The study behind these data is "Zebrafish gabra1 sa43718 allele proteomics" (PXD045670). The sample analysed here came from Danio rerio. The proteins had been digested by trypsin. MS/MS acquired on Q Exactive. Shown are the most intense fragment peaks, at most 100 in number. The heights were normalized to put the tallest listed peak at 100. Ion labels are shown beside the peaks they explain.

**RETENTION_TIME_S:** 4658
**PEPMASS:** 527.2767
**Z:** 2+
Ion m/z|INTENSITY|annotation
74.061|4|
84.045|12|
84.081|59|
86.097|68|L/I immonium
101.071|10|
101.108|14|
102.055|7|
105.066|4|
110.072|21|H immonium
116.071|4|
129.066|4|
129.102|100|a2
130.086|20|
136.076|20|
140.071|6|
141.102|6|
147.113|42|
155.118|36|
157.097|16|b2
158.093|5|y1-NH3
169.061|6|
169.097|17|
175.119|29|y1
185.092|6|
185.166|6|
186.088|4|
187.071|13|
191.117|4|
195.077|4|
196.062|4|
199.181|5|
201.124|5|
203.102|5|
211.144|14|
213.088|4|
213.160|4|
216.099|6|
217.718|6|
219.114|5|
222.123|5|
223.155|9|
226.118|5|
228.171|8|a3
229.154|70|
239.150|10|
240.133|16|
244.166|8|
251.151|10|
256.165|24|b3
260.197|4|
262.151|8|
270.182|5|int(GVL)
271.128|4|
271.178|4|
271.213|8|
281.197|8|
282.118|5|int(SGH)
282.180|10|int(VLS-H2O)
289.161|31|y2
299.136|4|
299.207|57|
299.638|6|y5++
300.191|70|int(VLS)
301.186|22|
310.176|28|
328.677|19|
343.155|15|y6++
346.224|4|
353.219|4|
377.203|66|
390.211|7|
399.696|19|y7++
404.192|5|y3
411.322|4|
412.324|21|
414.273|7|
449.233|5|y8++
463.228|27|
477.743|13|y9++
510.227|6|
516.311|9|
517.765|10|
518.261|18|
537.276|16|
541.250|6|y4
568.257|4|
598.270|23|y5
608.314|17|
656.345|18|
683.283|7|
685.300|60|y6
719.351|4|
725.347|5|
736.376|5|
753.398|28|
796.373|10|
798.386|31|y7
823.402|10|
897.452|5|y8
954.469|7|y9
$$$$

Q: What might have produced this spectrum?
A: VGVLSGHDNR - confident

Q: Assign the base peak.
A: m/z 129.102 is a2: the first 2 residues (VG), charge 1+, minus CO.

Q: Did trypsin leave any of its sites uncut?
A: None present.